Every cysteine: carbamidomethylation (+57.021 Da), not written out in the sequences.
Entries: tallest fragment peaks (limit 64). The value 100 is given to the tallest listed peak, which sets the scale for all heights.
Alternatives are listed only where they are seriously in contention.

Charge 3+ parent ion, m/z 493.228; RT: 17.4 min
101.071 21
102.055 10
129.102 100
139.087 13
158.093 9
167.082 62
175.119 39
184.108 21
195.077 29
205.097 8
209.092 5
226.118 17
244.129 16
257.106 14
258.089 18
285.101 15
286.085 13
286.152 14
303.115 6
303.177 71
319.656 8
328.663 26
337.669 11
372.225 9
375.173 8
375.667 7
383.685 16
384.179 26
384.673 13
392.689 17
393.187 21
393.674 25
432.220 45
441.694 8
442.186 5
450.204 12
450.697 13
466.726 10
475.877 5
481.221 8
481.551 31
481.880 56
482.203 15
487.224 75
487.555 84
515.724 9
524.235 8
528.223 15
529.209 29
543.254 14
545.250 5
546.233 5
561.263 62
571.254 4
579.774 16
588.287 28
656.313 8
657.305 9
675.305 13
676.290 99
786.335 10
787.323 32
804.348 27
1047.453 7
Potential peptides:
  [Carbamyl]-QMKDKQDEEQR (60%)
Peak annotations:
| m/z | ion |
|---|---|
| 175.119 | y1+ +R |
| 303.177 | y2+ +Q |
| 432.220 | y3+ +E |
| 561.263 | y4+ +E |
| 676.290 | y5+ +D |
| 804.348 | y6+ +Q |
| 466.726 | y7++ +K |
| 524.235 | y8++ +D |
| 588.287 | y9++ +K |
| 303.115 | b2+ +[Carbamyl]-QM |
| 546.233 | b4+ +KD |
| 337.669 | b5++ +K |
| 158.093 | y1-NH3+ |
| 286.152 | y2-NH3+ |
| 543.254 | y4-H2O+ |
| 786.335 | y6-H2O+ |
| 787.323 | y6-NH3+ |
| 393.674 | y6-H2O++ |
| 515.724 | y8-NH3++ |
| 579.774 | y9-NH3++ |
| 285.101 | b2-H2O+ |
| 286.085 | b2-NH3+ |
| 528.223 | b4-H2O+ |
| 529.209 | b4-NH3+ |
| 656.313 | b5-H2O+ |
| 657.305 | b5-NH3+ |
| 328.663 | b5-H2O++ |
| 392.689 | b6-H2O++ |
| 393.187 | b6-NH3++ |
| 450.204 | b7-H2O++ |
| 450.697 | b7-NH3++ |
| 487.224 | parent-H2O+++ |
| 487.555 | parent-NH3+++ |
| 244.129 | internal KD |
| 372.225 | internal KDK |
| 101.071 | immonium Q |
| 102.055 | immonium E |

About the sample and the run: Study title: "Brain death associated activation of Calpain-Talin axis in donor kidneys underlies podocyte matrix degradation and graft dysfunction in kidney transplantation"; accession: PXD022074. The sample was sourced from Homo sapiens. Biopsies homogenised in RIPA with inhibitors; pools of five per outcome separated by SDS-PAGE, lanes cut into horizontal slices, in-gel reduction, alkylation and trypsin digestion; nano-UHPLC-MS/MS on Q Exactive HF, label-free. The sample was digested using trypsin. Note that the instrument was Q Exactive HF.